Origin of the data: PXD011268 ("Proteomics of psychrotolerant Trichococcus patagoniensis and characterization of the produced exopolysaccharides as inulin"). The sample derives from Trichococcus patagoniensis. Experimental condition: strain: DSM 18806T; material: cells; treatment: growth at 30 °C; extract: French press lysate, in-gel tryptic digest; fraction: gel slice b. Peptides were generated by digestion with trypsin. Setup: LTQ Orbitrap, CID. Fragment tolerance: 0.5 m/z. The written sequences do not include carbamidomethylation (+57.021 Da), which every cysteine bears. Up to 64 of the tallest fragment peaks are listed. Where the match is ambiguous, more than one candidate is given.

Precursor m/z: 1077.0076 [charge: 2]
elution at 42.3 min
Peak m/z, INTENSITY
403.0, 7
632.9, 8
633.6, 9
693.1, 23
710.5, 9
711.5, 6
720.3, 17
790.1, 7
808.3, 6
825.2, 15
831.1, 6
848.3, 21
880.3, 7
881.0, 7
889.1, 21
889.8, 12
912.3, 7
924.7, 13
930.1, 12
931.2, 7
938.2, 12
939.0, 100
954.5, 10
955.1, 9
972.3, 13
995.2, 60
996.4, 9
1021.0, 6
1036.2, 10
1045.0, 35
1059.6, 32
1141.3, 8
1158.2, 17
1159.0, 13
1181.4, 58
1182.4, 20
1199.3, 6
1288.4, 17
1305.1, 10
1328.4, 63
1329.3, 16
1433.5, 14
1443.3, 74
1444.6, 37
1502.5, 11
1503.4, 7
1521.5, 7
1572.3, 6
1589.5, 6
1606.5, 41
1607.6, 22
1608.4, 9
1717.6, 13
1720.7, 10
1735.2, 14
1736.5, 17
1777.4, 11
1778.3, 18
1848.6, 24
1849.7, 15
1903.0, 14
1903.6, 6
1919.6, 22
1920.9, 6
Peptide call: LYVGNYDFWM[+15.9949]QSSQLASK
Probability: 99%
Modifications: oxidation on M10 | Formula: C98H141N23O30S | Calculated mass: 2151.9935 Da | Precursor error: +3.3 ppm | Intensity explained: 63% | Bonds covered: 12 of 17 | Protein match: ATPase subunit of ABC transporter with duplicated ATPase domains (C8U37_1239, A0A2T5IBQ4) | Position in protein: 232-249 | Species: Trichococcus patagoniensis | Measured neutral mass: 2152.001 Da
Ions assigned: 693.1 (b6-NH3), 720.3 (y7), 825.2 (b7), 831.1 (y8-NH3), 848.3 (y8), 880.3 (y15-H2O++), 889.1 (y15++), 939.0 (y16++), 955.1 (b8-NH3), 972.3 (b8), 995.2 (y9), 996.4 (y9 isotope), 1141.3 (b9-NH3), 1158.2 (b9), 1181.4 (y10), 1182.4 (y10 isotope), 1288.4 (b10-NH3), 1328.4 (y11), 1329.3 (y11 isotope), 1433.5 (b11), 1443.3 (y12), 1502.5 (b12-H2O), 1606.5 (y13), 1717.6 (b14-H2O), 1720.7 (y14), 1848.6 (b15), 1849.7 (b15 isotope), 1919.6 (b16)